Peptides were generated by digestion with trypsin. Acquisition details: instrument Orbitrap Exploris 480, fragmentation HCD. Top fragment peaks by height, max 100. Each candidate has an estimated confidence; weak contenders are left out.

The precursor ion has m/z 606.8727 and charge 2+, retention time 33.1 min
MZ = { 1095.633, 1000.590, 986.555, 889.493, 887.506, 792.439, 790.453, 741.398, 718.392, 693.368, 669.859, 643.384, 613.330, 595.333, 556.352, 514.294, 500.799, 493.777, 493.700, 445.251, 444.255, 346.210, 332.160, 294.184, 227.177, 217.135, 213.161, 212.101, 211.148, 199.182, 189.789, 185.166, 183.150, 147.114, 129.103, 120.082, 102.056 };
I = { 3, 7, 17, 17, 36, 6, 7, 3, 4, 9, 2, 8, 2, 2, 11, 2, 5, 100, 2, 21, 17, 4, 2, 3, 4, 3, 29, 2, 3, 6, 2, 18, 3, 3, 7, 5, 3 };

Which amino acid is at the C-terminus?
That is lysine (K).

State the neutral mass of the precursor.
1211.731 Da = 2 × (m/z − 1.00728).

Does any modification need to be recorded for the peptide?
None.

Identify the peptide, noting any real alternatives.
#1 IVLPFSPIAQK | 0.99

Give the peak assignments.
y8 at 887.506; b2 at 213.161; internal-LPFS at 445.251; a2 at 185.166; y8 2+ at 444.255; y5 at 556.352; y6 at 643.384; y7 at 790.453; y9 at 1000.590; y1-H2O at 129.103; imm F at 120.082; y9 2+ at 500.799; y3 at 346.210; y1 at 147.114